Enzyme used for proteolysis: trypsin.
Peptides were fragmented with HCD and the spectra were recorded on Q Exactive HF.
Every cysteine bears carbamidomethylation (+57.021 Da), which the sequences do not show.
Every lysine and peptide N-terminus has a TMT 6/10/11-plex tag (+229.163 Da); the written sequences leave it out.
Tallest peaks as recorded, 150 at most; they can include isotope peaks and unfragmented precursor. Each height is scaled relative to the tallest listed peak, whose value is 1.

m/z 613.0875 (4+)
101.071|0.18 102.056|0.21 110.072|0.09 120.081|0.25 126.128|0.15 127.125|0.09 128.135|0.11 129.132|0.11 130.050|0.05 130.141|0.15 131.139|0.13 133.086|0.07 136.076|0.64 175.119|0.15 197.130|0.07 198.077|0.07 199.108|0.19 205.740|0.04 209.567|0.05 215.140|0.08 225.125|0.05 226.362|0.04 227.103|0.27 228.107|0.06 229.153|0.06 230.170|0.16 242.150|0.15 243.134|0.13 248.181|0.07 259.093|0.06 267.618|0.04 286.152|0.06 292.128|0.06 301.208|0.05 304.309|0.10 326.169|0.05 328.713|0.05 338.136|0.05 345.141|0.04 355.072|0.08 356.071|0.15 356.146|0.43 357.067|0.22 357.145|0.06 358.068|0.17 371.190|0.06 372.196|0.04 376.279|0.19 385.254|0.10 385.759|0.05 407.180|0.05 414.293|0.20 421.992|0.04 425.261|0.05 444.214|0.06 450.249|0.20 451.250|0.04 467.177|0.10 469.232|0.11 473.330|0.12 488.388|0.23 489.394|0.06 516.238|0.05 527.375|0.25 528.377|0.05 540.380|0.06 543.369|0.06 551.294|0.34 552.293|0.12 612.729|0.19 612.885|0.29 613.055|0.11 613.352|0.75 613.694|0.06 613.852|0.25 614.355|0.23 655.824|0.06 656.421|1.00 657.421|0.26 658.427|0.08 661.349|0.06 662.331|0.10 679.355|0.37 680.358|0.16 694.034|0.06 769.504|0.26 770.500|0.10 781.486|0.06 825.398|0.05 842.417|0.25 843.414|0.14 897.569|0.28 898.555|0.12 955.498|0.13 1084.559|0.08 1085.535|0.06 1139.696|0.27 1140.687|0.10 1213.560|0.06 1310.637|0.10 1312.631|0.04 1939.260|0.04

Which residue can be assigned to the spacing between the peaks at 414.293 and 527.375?
Peak-to-peak difference 113.082; matches leucine or isoleucine (L/I), residue mass 113.084.

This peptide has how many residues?
Its length is 18 residues.

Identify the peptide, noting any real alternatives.
ALLELQLEPEELYQTFQR [99%]

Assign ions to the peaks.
{"101.071": "imm. Q", "102.056": "imm. E", "120.081": "imm. F", "126.128": "reporter ion", "127.125": "reporter ion", "128.135": "reporter ion", "129.132": "reporter ion", "130.141": "reporter ion", "131.139": "reporter ion", "136.076": "imm. Y", "175.119": "y1", "199.108": "internal EP-CO", "215.140": "internal LE-CO", "225.125": "internal LE-H2O", "227.103": "internal EP", "228.107": "internal EP 13C", "230.170": "whole tag", "242.150": "internal LQ", "243.134": "internal LE", "259.093": "internal EE", "286.152": "y2-NH3", "292.128": "internal YQ", "301.208": "b1", "338.136": "internal EPE-H2O", "356.146": "internal EPE", "414.293": "b2", "450.249": "y3", "451.250": "y3 13C", "469.232": "internal LEPE", "527.375": "b3", "528.377": "b3 13C", "551.294": "y4", "552.293": "y4 13C", "655.824": "y10^2", "656.421": "b4", "657.421": "b4 13C", "658.427": "b4 13C2", "661.349": "y5-H2O", "662.331": "y5-NH3", "679.355": "y5", "680.358": "y5 13C", "769.504": "b5", "825.398": "y6-NH3", "842.417": "y6", "843.414": "y6 13C", "897.569": "b6", "955.498": "y7", "1084.559": "y8", "1139.696": "b8", "1310.637": "y10"}